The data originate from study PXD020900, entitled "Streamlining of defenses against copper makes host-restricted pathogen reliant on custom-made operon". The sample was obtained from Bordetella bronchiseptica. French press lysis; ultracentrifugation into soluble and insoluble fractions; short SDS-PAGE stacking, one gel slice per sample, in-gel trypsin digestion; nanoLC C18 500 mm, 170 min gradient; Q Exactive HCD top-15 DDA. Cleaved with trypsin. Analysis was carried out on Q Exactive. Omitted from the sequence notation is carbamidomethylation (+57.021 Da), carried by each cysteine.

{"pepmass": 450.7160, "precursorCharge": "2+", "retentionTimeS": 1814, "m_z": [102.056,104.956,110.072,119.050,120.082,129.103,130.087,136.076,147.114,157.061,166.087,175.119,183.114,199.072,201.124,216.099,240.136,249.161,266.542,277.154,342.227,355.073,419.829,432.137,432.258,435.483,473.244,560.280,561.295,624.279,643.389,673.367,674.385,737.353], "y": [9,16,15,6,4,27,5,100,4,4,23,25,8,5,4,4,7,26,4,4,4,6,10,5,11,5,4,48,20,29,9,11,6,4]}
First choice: YLSM[Oxidation]NTR
ID confidence: fairly high
Calculated monoisotopic mass: 899.4171 Da
Error: +0.4 ppm
Bond coverage: 3 of 6
Source protein: Glutathione-binding protein GsiB (gsiB, A0ABR4RKG1)
Residues: 273-279
Stretches of unproven order: S3-T6
Assigned peaks: {"136.076": "immonium Y", "175.119": "y(1)", "183.114": "internal-LS-H2O", "201.124": "internal-LS", "216.099": "internal-NT", "249.161": "a(2)", "277.154": "b(2)", "473.244": "y(4)-CH4SO", "560.280": "y(5)-CH4SO", "624.279": "y(5)", "673.367": "y(6)-CH4SO", "737.353": "y(6)"}